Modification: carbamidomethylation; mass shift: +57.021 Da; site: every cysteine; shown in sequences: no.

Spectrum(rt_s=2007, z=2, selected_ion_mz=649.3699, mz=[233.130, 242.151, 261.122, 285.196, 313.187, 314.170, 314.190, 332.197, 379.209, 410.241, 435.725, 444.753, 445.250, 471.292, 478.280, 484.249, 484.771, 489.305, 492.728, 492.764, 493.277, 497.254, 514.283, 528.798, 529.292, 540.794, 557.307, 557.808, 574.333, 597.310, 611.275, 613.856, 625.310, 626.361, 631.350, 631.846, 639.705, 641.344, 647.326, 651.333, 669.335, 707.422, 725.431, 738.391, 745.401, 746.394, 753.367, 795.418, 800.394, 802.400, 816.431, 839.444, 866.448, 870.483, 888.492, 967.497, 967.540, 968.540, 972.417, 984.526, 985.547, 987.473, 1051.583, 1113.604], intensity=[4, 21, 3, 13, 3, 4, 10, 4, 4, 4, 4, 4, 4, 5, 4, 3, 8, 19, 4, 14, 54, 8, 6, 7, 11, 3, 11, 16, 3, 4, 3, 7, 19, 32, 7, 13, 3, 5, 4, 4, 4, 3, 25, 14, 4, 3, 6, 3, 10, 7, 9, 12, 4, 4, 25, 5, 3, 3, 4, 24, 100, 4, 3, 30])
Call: ALGAPYVHQLTK [0.99]
Elemental formula: C60H96N16O16; Monoisotopic mass: 1296.7190 Da; Error: +4.8 ppm; Intensity explained: 67%; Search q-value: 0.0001; Residues whose order the peaks leave open: Q9-K12
Peak assignments:
| m/z | ion |
|---|---|
| 985.547 | y8 |
| 493.277 | y8 2+ |
| 626.361 | y5 |
| 1113.604 | y10 |
| 725.431 | y6 |
| 888.492 | y7 |
| 242.151 | b3 |
| 489.305 | y4 |
| 625.310 | int PYVHQ |
| 557.808 | y10 2+ isotope |
| 738.391 | int PYVHQL |
| 557.307 | y10 2+ |
| 484.771 | y8-NH3 2+ |
| 497.254 | int PYVH |
| 528.798 | y9 2+ |
| 613.856 | y11 2+ |
| 471.292 | y4-H2O |
| 379.209 | int HQL |
| 445.250 | y7 2+ isotope |
| 410.241 | b5 |
| 870.483 | y7-H2O |
| 444.753 | y7 2+ |
| 233.130 | int PY-CO |
| 478.280 | int VHQL |
| 313.187 | b4 |
| 968.540 | y8-H2O isotope |
| 707.422 | y6-H2O |
| 261.122 | int PY |
| 967.540 | y8-H2O |

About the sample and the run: Sample species: Adineta vaga. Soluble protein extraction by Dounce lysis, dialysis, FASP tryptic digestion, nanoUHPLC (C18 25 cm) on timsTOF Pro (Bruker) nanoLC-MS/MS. Experimental condition: material: whole animal soluble protein extract. enzyme=trypsin. Analysis was carried out on timsTOF Pro.